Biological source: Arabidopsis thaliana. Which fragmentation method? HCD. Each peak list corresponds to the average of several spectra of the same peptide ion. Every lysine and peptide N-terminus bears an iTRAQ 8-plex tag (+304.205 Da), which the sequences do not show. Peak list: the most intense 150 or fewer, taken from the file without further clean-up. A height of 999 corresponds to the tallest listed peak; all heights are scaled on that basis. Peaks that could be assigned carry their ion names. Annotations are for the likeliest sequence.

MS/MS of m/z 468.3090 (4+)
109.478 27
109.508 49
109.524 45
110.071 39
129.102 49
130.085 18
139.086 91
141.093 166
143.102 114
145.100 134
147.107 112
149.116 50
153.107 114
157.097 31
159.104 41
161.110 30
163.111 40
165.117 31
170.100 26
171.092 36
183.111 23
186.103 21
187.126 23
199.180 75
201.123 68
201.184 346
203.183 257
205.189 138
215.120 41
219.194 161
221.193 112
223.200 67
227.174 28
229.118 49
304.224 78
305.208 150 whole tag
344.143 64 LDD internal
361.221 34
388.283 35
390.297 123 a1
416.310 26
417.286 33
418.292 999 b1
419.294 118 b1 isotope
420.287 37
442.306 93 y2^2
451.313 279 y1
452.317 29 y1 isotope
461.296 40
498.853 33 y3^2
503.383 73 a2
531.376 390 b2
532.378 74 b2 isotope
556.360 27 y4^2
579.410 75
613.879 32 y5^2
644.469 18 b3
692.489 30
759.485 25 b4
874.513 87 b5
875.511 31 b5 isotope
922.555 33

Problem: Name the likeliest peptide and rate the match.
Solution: LLLDDLKK
Confidence in the match: confident